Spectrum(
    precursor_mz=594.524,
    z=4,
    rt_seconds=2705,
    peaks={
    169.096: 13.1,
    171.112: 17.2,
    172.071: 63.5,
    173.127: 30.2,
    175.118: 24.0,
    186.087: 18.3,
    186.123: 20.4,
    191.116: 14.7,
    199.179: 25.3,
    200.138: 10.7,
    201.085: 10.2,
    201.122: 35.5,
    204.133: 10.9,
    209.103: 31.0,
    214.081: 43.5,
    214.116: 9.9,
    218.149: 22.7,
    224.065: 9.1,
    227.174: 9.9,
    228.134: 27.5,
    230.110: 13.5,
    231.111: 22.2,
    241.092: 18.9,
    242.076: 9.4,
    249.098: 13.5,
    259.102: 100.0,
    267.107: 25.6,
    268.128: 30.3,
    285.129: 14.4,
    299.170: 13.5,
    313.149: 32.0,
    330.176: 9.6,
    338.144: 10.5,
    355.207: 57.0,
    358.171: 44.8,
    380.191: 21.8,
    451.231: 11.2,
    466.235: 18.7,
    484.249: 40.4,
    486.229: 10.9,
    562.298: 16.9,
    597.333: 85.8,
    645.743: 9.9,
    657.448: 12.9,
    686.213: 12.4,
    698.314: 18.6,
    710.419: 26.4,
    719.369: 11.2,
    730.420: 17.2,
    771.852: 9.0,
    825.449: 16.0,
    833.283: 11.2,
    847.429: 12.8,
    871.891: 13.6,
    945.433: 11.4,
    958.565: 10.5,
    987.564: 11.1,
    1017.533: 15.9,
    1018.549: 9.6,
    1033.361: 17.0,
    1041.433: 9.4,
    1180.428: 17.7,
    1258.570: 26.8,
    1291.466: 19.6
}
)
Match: (cam)-SNVQFAEFHGTC(cam)DDILEHAK
Match confidence: 0.75
Peak annotations:
259.102: b2
597.333: y5
355.207: y3
358.171: b3
484.249: y4
201.122: y2-NH3
209.103: int(HA)
228.134: int(VQ)
1258.570: y11
710.419: y6
267.107: int(EH)
199.179: int(IL-CO)
218.149: y2
231.111: a2
380.191: int(LEH)
186.123: int(NV-CO)
241.092: b2-H2O
466.235: y4-H2O
698.314: y12++
825.449: y7
871.891: y15++
299.170: y5++
249.098: int(EH-H2O)
945.433: y16++
451.231: int(LEHA)
486.229: b4
200.138: y2-H2O
338.144: int(EHA)
201.085: int(AE)
214.116: int(NV)
227.174: int(IL)
330.176: a3
242.076: b2-NH3
771.852: y13++

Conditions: The material is from Phaeodactylum tricornutum. Proteolytic enzyme: trypsin. Mass spectrometer used: Q Exactive Plus.